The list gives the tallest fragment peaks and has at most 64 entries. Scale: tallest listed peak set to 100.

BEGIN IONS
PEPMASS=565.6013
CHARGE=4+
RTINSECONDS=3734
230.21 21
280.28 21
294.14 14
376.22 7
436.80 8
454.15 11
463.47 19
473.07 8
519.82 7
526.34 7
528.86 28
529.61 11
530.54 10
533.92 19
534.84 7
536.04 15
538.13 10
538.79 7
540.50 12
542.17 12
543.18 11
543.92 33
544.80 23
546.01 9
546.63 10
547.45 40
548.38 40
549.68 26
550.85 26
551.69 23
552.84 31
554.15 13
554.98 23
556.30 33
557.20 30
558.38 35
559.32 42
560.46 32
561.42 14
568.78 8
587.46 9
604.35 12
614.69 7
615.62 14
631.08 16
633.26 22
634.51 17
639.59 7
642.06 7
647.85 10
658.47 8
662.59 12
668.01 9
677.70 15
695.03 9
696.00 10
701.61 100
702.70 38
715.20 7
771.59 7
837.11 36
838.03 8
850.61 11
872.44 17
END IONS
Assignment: (+229.16)-K(+229.16)PATSSK(+229.16)PGSAPSK(+229.16)
Confidence: 99%
Other candidates: none found
Monoisotopic mass: 2258.3770 Da; Mass error: -0.4 ppm; Intensity explained: 21%; Bonds covered: 9 of 13; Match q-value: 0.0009; From protein: Zinc finger CCCH domain-containing protein 3 (ZC3H3, Q8IXZ2); Residues: 363-376; Observed mass: 2258.376 Da
Annotation: 376.22 = y1, 436.80 = y7++, 463.47 = y2, 526.34 = y12+++, 543.92 = b10+++, 558.38 = y13+++, 559.32 = a1, 587.46 = b1, 615.62 = y8++, 771.59 = b9++, 837.11 = y13++, 850.61 = b11++, 872.44 = y7

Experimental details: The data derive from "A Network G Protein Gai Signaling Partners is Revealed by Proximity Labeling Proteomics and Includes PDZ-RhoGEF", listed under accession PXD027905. The sample under study is from Homo sapiens. The study used BioID2 proximity labeling in intact cells to find proteins that selectively interact with the GTP-bound (active) form of Gαi1. Biotinylated proteins from cells expressing BioID2-tagged Gαi1 constructs, including a constitutively active mutant, were compared by TMT 10-plex quantitative proteomics. All conditions are multiplexed in one pooled, fractionated sample. Protease for the digest: trypsin. Mass spectrometer: Orbitrap Fusion. Fragmentation method: CID. Expect fragment mass errors of up to 0.5 m/z.